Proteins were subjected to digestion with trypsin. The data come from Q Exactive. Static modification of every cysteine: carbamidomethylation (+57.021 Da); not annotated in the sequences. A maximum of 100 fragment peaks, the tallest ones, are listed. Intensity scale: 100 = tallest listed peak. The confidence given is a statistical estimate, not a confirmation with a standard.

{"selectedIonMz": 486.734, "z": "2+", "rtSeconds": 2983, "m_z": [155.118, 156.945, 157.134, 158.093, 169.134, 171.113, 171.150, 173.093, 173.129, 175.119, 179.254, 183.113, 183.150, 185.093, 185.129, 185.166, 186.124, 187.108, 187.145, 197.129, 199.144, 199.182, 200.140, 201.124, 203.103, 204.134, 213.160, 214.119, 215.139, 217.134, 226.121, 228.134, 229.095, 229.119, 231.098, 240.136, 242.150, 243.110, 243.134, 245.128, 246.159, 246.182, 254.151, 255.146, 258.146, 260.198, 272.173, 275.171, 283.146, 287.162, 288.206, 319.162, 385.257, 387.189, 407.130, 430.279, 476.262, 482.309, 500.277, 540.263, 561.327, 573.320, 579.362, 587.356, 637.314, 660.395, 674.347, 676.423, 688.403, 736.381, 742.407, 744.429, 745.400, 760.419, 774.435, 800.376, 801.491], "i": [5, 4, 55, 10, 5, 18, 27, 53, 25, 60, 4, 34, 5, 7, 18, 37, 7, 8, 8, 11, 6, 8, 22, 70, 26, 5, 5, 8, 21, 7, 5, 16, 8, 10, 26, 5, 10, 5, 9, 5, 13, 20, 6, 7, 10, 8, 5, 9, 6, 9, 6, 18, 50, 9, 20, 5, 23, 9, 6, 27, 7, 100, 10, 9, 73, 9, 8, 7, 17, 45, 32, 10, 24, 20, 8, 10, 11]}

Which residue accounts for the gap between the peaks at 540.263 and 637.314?
Difference 97.051, in line with proline (P) (residue mass 97.053).

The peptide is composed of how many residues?
Residue count: 8.

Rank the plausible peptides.
TAYPFM[Oxidation]AR (prob. 98%)

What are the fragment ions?
- y1, 175.119
- y2, 246.159
- y4, 540.263
- y5, 637.314
- y5^2+, 319.162
- y6, 800.376
- b2, 173.093
- y1-17, 158.093
- y4-64, 476.262
- y5-64, 573.320
- y5-64^2+, 287.162
- y6-64, 736.381

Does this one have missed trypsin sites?
No, none.

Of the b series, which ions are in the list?
b2.

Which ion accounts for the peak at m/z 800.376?
That's y6 at m/z 800.376, in other words the last 6 residues (YPFMAR), charge 1+.

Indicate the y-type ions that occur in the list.
y1, y2, y4, y5 and y6.